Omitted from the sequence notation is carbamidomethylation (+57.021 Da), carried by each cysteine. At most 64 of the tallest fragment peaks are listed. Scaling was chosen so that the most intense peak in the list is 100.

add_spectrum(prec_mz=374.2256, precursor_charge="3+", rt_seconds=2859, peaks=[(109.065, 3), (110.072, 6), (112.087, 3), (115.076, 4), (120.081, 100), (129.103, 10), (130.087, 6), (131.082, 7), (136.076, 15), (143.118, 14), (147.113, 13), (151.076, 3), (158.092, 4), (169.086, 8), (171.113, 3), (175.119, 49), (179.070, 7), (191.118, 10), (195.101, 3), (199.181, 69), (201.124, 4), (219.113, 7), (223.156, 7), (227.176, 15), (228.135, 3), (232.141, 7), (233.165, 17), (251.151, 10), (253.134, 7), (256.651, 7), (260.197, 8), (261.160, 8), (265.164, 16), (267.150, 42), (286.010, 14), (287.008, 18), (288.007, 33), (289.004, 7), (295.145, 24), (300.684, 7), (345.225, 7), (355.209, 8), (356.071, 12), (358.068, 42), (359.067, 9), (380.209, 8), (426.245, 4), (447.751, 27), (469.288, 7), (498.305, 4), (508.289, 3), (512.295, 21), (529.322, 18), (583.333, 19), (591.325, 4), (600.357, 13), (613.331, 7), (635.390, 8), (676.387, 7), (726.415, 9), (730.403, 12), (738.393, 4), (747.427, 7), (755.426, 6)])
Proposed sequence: LLFFAPTRR
Certainty: 99%
Could also be: none close
Mods: none; Formula: C54H85N15O11; Precursor mass error: -0.3 ppm; From protein: Induced myeloid leukemia cell differentiation protein Mcl-1 (MCL1, Q07820); Taxon: Homo sapiens; Order taken from the database: P6-R8
Ion assignments: 120.08: imm. F; 199.18: a2; 175.12: y1; 267.15: internal FF-CO; 447.75: y7^2; 295.15: internal FF; 512.30: y4-NH3; 583.33: y5-NH3; 529.32: y4; 233.17: internal LF-CO; 265.16: y4^2; 227.18: b2; 600.36: y5; 730.40: y6-NH3; 191.12: internal FA-CO; 355.21: internal PTR; 261.16: internal LF; 219.11: internal FA; 747.43: y6; 256.65: y4-NH3^2; 300.68: y5^2; 158.09: y1-NH3; 426.25: internal APTR; 112.09: imm. R-NH3

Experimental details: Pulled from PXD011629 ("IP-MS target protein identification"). The sample: material: SDS-PAGE gel band of immunoprecipitate; treatment: immunoprecipitation with monoclonal antibody; extract: antibody pull-down, in-gel digest. Digestion protease: trypsin. Dissociation method: HCD.